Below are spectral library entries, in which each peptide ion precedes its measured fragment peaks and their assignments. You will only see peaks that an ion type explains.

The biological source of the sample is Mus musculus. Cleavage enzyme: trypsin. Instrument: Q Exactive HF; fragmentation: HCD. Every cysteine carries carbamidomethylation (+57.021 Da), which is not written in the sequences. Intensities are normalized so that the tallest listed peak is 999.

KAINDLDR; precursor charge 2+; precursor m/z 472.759
158.092 235 y1-NH3
175.118 999 y1
182.128 87 b2-H2O
183.112 195 b2-NH3
200.138 192 b2
403.229 39 y3
500.247 83 y4-H2O
632.297 356 y5
745.381 395 y6
816.420 492 y7
Confidence: probable, 90%

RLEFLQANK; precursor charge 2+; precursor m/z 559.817
120.081 422 imm. F
129.102 999 y1-H2O
130.085 254 y1-NH3
147.112 338 y1
261.155 71 y2
399.232 57 b3
546.297 188 b4
573.329 57 y5
659.380 178 b5
787.439 87 b6
858.481 88 b7
972.503 64 b8
Confidence: secure, 99%

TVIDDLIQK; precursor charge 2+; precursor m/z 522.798
129.102 407 y1-H2O
130.086 122 y1-NH3
147.112 184 y1
173.128 999 a2
183.113 26 b2-H2O
201.123 256 b2
257.160 99 y2-H2O
258.144 143 y2-NH3
275.170 123 y2
342.201 25 internal DLI
344.145 264 internal IDD
388.255 61 y3
429.234 74 b4
457.228 146 internal IDDL
501.341 45 y4
616.365 55 y5
731.391 103 y6
844.476 186 y7
Confidence: secure, 99%

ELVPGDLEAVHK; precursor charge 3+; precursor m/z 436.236
129.102 816 y1-H2O
130.086 717 y1-NH3
147.112 999 y1
215.138 642 a2
225.122 156 b2-H2O
243.133 263 b2
266.160 171 y2-H2O
284.170 328 y2
383.240 52 y3
454.274 85 y4
483.256 231 y9++
696.401 72 y6
811.427 64 y7
868.446 225 y8
Confidence: secure, 99%

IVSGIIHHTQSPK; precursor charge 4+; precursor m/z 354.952
129.102 935 y1-H2O
130.086 251 y1-NH3
147.112 486 y1
185.164 999 a2
213.159 82 b2
226.153 293 y2-H2O
244.164 934 y2
258.143 293 internal SGI
313.185 68 y3-H2O
331.196 310 y3
349.183 87 y6++
364.233 60 internal IIH
408.707 108 y7-H2O++
417.713 572 y7++
454.202 106 internal HTQS
459.251 86 y4
474.251 198 y8++
504.231 66 internal HHTQ
530.800 59 y9++
542.289 64 y5-H2O
559.307 74 y10++
560.300 404 y5
602.825 168 y11++
603.324 175 y11++ iso1
679.348 184 y6-H2O
697.360 797 y6
816.405 51 y7-H2O
834.421 392 y7
947.512 68 y8
Confidence: secure, 99%